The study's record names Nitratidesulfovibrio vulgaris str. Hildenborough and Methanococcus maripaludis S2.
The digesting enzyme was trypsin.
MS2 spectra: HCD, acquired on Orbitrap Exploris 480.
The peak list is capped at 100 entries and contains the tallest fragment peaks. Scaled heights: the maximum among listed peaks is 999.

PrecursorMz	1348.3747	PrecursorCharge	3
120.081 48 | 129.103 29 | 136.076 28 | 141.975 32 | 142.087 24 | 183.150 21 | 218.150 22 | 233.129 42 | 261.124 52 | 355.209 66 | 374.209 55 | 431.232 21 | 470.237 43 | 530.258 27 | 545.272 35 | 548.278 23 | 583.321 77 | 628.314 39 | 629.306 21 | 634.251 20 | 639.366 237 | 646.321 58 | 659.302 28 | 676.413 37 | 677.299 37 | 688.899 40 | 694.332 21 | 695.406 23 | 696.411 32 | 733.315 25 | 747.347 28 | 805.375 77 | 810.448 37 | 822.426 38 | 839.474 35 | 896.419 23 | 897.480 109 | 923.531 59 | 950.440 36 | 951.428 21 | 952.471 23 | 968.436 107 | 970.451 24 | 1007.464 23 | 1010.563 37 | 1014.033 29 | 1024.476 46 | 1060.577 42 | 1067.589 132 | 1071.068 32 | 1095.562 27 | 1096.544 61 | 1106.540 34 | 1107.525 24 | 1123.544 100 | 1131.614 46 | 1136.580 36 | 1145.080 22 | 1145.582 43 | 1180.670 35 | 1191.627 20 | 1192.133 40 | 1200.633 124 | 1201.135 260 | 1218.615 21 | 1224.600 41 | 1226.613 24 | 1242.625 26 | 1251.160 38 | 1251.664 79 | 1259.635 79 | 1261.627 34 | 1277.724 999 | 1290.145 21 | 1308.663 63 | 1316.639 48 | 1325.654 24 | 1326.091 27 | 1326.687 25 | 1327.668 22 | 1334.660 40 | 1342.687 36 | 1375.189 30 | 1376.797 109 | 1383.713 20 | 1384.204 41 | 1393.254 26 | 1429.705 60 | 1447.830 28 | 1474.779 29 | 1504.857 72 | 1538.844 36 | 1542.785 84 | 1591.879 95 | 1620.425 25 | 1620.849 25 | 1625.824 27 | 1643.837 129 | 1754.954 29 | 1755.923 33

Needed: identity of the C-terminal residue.
Lysine, written K.

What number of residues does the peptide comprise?
37 residues long.

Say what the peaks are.
| m/z | ion |
|---|---|
| 120.081 | imm F |
| 129.103 | y1-H2O |
| 136.076 | imm Y |
| 218.150 | y2 |
| 233.129 | int PY-CO |
| 261.124 | int PY |
| 355.209 | y3 |
| 374.209 | int PYL |
| 431.232 | int PYLG |
| 470.237 | y4 |
| 530.258 | b5-H2O |
| 545.272 | int PYLGN |
| 548.278 | b5 |
| 583.321 | y5 |
| 639.366 | y12++ |
| 646.321 | int PYLGNT |
| 659.302 | b6-H2O |
| 688.899 | y13++ |
| 696.411 | y6 |
| 805.375 | b7 |
| 810.448 | y7 |
| 822.426 | b14++ |
| 897.480 | y8 |
| 952.471 | b16++ |
| 968.436 | b8 |
| 1010.563 | y9 |
| 1014.033 | y20++ |
| 1067.589 | y10 |
| 1096.544 | b9 |
| 1145.080 | b20++ |
| 1145.582 | b20++ M+1 |
| 1180.670 | y11 |
| 1191.627 | y23-H2O++ |
| 1192.133 | y23-NH3++ |
| 1200.633 | y23++ |
| 1201.135 | y23++ M+1 |
| 1226.613 | b21++ |
| 1251.160 | y24++ |
| 1251.664 | y24++ M+1 |
| 1261.627 | b22-NH3++ |
| 1277.724 | y12 |
| 1325.654 | b24-NH3++ |
| 1342.687 | precursor-NH3+++ |
| 1375.189 | b25-NH3++ |
| 1376.797 | y13 |
| 1429.705 | b12 |
| 1447.830 | y14 |
| 1504.857 | y15 |
| 1542.785 | b13 |
| 1591.879 | y16 |
| 1625.824 | b14-H2O |
| 1643.837 | b14 |
| 1754.954 | y17 |

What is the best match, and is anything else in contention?
LGFTEEQYKYGLLTPYLGNTYSGAVPLGLSNILDHAK (almost certain)

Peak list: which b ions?
b5, b7, b8, b9, b12, b13, b14, b16, b20 and b21.